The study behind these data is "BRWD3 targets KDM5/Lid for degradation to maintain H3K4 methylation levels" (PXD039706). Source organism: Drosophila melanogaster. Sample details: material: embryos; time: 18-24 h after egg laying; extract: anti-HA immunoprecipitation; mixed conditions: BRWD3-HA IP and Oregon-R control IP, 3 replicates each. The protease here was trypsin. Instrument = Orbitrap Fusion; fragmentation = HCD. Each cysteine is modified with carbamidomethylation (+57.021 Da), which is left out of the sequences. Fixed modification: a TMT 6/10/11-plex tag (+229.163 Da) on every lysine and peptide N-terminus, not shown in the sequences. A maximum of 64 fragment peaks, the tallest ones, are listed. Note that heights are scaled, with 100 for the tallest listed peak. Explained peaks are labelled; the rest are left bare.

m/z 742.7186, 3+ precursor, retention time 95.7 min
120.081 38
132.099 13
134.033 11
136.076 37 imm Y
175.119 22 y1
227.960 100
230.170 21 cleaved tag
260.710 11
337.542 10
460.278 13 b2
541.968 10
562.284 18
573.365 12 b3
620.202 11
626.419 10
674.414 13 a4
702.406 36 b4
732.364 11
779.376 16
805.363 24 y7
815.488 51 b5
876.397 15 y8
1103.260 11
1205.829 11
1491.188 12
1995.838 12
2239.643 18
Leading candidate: VMIELLGTYTADNACVAR
Chance of being right: 90%
Modified residues: only the fixed ones; Elemental formula: C93[13C]4H161N24[15N]O30S2; Calculated mass: 2225.1387 Da; Precursor mass error: -2.1 ppm; Share of listed intensity explained: 43%; Backbone bonds with an ion: 7 of 17; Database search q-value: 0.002; From protein: Eukaryotic translation initiation factor 3 subunit M (eIF3m, Q7JVI3); Protein positions: 185-202; Neutral mass: 2225.134 Da; Order not shown by the fragments: V1-M2, L6-T10, D12-A17